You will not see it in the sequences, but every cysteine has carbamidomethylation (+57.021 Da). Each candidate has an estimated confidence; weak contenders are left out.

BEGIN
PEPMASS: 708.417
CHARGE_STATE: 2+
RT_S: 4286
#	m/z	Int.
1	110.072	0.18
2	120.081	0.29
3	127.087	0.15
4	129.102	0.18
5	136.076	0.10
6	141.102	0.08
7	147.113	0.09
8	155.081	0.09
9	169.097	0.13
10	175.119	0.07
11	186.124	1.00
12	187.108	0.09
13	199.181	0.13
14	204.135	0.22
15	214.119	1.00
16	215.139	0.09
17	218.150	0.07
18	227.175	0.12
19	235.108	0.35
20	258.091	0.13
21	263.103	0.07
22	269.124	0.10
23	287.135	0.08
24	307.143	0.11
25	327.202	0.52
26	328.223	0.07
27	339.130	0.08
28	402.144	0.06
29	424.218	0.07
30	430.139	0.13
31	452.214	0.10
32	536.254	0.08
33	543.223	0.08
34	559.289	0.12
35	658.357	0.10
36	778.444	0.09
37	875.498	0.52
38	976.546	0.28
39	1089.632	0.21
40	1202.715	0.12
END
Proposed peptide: NVIITPGYGLAVAK
Conf.: 0.99
Modifications: none | Monoisotopic mass: 1414.8184 Da | Cleavages seen: 7 of 13 | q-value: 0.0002
Ions assigned:
127.087 → PG-CO internal
129.102 → y1-H2O
136.076 → immonium Y
147.113 → y1
155.081 → PG internal
186.124 → a2
199.181 → II-CO internal
214.119 → b2
215.139 → IT internal
218.150 → y2
227.175 → II internal
327.202 → b3
328.223 → IIT internal
559.289 → PGYGLA internal
778.444 → y8
875.498 → y9
976.546 → y10
1089.632 → y11
1202.715 → y12

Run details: The sample was digested using trypsin. MS/MS acquired on Q Exactive.